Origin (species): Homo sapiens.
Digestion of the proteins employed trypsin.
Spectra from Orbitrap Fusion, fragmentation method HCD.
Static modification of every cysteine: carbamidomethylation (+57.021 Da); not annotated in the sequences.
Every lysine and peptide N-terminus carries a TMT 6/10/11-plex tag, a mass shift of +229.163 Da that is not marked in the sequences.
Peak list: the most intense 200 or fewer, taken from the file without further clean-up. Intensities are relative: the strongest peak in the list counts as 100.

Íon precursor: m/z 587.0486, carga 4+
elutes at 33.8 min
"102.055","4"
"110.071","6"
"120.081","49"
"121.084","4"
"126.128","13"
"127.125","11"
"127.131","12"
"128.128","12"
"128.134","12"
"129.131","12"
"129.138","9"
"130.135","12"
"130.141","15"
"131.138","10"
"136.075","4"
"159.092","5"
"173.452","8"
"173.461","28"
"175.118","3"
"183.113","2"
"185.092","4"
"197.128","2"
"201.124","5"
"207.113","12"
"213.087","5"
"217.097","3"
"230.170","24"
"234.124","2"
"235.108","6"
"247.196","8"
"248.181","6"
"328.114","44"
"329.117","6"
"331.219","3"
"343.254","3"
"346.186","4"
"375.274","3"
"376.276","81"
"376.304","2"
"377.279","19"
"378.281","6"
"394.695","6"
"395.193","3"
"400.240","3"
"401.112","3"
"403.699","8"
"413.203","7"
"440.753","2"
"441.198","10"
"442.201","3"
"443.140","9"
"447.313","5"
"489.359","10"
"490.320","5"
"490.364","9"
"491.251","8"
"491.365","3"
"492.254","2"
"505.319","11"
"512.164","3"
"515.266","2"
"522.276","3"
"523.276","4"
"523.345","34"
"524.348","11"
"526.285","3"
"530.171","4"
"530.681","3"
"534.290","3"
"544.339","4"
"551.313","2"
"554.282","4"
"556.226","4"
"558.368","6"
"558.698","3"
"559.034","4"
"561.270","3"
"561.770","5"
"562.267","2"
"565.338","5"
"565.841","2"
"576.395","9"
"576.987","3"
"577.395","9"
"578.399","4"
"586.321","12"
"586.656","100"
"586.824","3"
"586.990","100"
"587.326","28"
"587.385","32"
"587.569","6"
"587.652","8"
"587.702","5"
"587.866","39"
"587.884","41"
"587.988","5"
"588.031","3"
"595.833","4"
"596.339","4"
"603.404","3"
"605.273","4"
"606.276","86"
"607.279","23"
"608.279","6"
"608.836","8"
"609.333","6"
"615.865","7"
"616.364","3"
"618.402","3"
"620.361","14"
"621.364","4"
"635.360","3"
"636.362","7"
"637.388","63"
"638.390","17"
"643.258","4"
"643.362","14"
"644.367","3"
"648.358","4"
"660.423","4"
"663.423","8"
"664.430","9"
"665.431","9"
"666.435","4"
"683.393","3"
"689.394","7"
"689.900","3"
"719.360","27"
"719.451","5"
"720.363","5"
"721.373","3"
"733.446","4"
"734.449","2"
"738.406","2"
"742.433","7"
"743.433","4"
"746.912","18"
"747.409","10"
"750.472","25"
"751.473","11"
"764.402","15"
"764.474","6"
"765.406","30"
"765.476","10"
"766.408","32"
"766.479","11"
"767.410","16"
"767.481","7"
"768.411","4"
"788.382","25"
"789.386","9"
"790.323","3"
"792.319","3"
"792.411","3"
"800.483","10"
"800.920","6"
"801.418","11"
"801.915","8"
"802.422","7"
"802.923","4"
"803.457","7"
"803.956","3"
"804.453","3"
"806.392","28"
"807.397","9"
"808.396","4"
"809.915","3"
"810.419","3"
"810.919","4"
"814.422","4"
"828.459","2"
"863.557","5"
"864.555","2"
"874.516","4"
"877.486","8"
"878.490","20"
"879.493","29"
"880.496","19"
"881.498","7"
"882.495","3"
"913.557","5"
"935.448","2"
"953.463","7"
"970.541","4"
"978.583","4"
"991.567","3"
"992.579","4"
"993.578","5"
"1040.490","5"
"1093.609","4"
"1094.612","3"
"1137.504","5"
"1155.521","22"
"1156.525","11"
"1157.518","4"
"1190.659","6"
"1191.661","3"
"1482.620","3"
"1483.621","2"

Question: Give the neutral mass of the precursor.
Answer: The neutral mass is 2344.165 Da, from (m/z − 1.00728) × 4.

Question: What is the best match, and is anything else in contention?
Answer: TCDISFSDPDDLLNFK
Confidence: very strong, 99%

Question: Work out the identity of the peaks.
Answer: {"606.276": "b3", "376.276": "y1", "637.388": "y3", "120.081": "immonium F", "328.114": "internal DPD", "523.345": "y2", "806.392": "b5", "719.360": "b4", "750.472": "y4", "788.382": "b5-H2O", "230.170": "intact tag", "607.279": "b3 13C", "1155.521": "b8", "377.279": "y1 13C", "638.390": "y3 13C", "130.141": "reporter ion", "620.361": "y3-NH3", "126.128": "reporter ion", "207.113": "internal SF-CO", "128.134": "reporter ion", "127.131": "reporter ion", "129.131": "reporter ion", "130.135": "reporter ion", "128.128": "reporter ion", "751.473": "y4 13C", "1156.525": "b8 13C", "524.348": "y2 13C", "127.125": "reporter ion", "131.138": "reporter ion", "441.198": "internal PDDL", "807.397": "b5 13C", "443.140": "internal DPDD", "129.138": "reporter ion", "789.386": "b5-H2O 13C", "491.251": "b2", "953.463": "b6", "235.108": "internal SF", "329.117": "internal DPD 13C", "1190.659": "y8", "608.279": "b3 13C2", "378.281": "y1 13C2", "201.124": "internal IS", "720.363": "b4 13C", "1040.490": "b7", "1137.504": "b8-H2O", "213.087": "internal DP", "863.557": "y5", "621.364": "y3-NH3 13C", "554.282": "internal PDDLL", "1157.518": "b8 13C2", "121.084": "immonium F 13C", "596.339": "y8²⁺ 13C", "733.446": "y4-NH3", "1093.609": "y7", "978.583": "y6", "595.833": "y8²⁺", "808.396": "b5 13C2", "185.092": "internal DP-CO", "1482.620": "b11", "331.219": "b1", "1191.661": "y8 13C", "442.201": "internal PDDL 13C", "1094.612": "y7 13C", "217.097": "internal SF-H2O", "1483.621": "b11 13C", "935.448": "b6-H2O", "864.555": "y5 13C", "183.113": "internal IS-H2O", "734.449": "y4-NH3 13C", "492.254": "b2 13C"}

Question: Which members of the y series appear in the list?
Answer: y1, y2, y3, y4, y5, y6, y7 and y8.

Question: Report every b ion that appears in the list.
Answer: b1, b2, b3, b4, b5, b6, b7, b8 and b11.

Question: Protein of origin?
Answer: NEDD8-conjugating enzyme Ubc12 (UBE2M, P61081), residues 46 to 61.

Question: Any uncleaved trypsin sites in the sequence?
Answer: Count: 0.